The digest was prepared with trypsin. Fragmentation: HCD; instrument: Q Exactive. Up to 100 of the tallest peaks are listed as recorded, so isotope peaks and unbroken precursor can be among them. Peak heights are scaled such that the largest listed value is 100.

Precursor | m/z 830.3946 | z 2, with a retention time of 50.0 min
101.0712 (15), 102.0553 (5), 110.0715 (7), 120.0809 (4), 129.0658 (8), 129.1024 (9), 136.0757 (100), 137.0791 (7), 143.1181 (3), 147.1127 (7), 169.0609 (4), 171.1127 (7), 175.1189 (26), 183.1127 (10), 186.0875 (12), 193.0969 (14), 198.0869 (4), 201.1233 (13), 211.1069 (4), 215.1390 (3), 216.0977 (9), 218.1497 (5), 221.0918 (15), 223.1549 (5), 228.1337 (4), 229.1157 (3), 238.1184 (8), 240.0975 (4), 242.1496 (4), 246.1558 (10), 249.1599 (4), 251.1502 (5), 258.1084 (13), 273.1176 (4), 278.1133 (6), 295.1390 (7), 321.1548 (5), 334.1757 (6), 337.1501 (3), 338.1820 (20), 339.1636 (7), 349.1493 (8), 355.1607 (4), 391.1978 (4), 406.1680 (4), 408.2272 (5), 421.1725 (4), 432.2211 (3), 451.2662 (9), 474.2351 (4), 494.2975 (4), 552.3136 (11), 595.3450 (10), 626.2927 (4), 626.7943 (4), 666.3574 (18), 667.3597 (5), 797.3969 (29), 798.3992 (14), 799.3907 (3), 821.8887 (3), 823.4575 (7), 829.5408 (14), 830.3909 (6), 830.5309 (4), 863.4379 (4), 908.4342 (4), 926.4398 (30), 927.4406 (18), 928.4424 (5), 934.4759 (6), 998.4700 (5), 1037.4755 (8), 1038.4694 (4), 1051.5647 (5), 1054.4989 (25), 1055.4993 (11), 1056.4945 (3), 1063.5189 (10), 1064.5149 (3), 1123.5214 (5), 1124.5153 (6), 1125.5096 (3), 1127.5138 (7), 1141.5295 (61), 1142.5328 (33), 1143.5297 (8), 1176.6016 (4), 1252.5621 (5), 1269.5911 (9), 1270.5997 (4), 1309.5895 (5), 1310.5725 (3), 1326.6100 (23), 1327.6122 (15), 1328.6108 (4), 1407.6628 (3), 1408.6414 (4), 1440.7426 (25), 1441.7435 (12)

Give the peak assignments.
101.0712,imm(Q)
102.0553,imm(E)
136.0757,imm(Y)
137.0791,imm(Y) iso1
143.1181,a(2)
171.1127,b(2)
175.1189,y(1)
186.0875,int GQ
193.0969,int GY-28
198.0869,int QS-18
215.1390,int TL
216.0977,int QS
221.0918,int GY
240.0975,int QE-18
258.1084,int QE
273.1176,int GQS
278.1133,int GYG
321.1548,y(2)-17
334.1757,b(3)
338.1820,y(2)
349.1493,int YGQ
391.1978,b(4)
451.2662,y(3)
552.3136,y(4)
626.2927,y(10)-18(2+)
626.7943,y(10)-18(2+) iso1
666.3574,y(5)
667.3597,y(5) iso1
797.3969,y(6)
798.3992,y(6) iso1
830.3909,parent(2+)
908.4342,y(7)-18
926.4398,y(7)
927.4406,y(7) iso1
928.4424,y(7) iso2
1037.4755,y(8)-17
1054.4989,y(8)
1055.4993,y(8) iso1
1056.4945,y(8) iso2
1123.5214,y(9)-18
1124.5153,y(9)-18 iso1
1125.5096,y(9)-18 iso2
1141.5295,y(9)
1142.5328,y(9) iso1
1143.5297,y(9) iso2
1252.5621,y(10)-17
1269.5911,y(10)
1270.5997,y(10) iso1
1309.5895,y(11)-17
1326.6100,y(11)
1327.6122,y(11) iso1
1328.6108,y(11) iso2

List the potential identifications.
LGYGQSQEMNTLYR
Confidence in the match: very strong

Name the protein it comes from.
La-related protein 1 (larp, Q9VAW5), residues 1361 to 1374 (shared; other genes: 1).

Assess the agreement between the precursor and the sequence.
The deviation from the calculated m/z of 830.3934 is +1.4 ppm.

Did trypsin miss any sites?
Zero.

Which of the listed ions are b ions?
b2, b3 and b4.